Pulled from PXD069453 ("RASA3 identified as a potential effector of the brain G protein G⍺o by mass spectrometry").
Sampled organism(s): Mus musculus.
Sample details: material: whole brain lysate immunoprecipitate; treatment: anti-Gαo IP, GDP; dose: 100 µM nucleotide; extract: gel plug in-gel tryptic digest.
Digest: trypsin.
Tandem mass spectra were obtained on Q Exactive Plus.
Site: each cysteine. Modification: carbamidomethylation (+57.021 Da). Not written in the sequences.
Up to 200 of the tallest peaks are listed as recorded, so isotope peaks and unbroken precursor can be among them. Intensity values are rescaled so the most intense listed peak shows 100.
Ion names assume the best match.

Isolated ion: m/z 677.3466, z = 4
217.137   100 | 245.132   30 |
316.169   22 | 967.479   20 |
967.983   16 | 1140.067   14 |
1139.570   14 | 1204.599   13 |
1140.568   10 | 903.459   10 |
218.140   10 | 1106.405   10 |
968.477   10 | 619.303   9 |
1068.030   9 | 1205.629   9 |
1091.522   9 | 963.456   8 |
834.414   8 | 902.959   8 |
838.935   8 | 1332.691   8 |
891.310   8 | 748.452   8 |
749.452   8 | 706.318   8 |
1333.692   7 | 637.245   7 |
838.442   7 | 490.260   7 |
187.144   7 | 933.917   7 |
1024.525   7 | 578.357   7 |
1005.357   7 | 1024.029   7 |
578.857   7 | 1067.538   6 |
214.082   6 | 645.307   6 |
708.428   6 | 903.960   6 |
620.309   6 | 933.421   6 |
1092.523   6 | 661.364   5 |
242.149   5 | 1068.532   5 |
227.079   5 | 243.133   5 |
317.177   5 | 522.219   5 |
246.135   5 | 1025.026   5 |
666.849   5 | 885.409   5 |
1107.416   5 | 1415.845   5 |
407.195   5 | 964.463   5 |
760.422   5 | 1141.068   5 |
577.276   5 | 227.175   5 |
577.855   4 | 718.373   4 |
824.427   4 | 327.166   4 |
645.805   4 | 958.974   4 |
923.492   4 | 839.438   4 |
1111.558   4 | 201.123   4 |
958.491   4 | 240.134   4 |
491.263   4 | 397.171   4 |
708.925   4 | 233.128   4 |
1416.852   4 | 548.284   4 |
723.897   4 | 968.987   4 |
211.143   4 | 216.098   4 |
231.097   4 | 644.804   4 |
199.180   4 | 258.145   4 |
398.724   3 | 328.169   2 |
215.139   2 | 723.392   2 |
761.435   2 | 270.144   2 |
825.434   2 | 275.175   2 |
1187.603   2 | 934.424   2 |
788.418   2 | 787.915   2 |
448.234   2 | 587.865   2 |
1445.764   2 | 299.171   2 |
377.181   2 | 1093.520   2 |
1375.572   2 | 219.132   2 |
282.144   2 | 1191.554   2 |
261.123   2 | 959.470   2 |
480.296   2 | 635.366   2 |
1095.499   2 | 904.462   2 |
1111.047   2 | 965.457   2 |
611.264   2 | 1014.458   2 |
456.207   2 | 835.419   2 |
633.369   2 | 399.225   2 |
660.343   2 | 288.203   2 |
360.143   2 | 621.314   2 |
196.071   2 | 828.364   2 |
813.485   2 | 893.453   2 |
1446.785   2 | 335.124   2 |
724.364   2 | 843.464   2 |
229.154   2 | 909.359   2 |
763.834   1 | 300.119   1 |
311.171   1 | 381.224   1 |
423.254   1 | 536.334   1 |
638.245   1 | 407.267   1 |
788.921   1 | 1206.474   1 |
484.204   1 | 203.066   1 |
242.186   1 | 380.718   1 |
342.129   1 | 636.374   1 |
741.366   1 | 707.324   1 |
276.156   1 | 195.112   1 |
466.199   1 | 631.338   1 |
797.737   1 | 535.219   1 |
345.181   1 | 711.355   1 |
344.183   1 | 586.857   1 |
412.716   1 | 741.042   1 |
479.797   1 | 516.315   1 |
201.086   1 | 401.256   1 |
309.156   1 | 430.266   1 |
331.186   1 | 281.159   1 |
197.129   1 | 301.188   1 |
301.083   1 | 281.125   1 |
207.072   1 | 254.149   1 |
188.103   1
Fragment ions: 217.137 = a2, 245.132 = b2, 316.169 = b3, 967.479 = y15(2+), 967.983 = y15(2+) 13C, 1140.067 = y19(2+) 13C, 1139.570 = y19(2+), 1204.599 = y9, 1140.568 = y19(2+) 13C2, 903.459 = y14(2+) 13C, 218.140 = a2 13C, 968.477 = y15(2+) 13C2, 1091.522 = y8, 963.456 = y7, 834.414 = y6, 902.959 = y14(2+), 1332.691 = y10, 706.318 = y5, 1333.692 = y10 13C, 838.442 = y13(2+), 1024.525 = y16(2+) 13C, 1024.029 = y16(2+), 1067.538 = y17(2+), 903.960 = y14(2+) 13C2, 1092.523 = y8 13C, 242.149 = internal LQ, 243.133 = internal LE, 246.135 = b2 13C, 1025.026 = y16(2+) 13C2, 666.849 = y10(2+), 964.463 = y7 13C, 1141.068 = y19(2+) 13C3, 577.276 = y4, 958.974 = y15-17(2+), 1111.558 = y18(2+) 13C, 201.123 = internal SL, 240.134 = internal EK-18, 723.897 = y11(2+) 13C, 231.097 = internal ET, 258.145 = internal EK, 215.139 = internal LE-28, 723.392 = y11(2+), 1187.603 = y20-17(2+), 788.418 = y12(2+) 13C, 787.915 = y12(2+), 448.234 = y3, 1093.520 = y8 13C2, 959.470 = y15-17(2+) 13C, 904.462 = y14(2+) 13C3, 1111.047 = y18(2+), 835.419 = y6 13C, 660.343 = b7, 288.203 = y2, 360.143 = internal EET, 788.921 = y12(2+) 13C2, 242.186 = internal IK, 342.129 = internal EET-18, 707.324 = y5 13C, 797.737 = y20(3+), 344.183 = internal TEI, 741.042 = y18(3+)
ID: MIALGSSLEETEIKLQEKEECLR
Confidence: 99%
Elemental formula: C114H196N30O41S2
Calculated mass: 2705.3616 Da
Cleavages seen: 20 of 22
Protein match: Myosin phosphatase Rho-interacting protein (Mprip, Q5SWZ5)
Protein positions: 1040-1062
Organism: Mus musculus
Observed mass: 2705.357 Da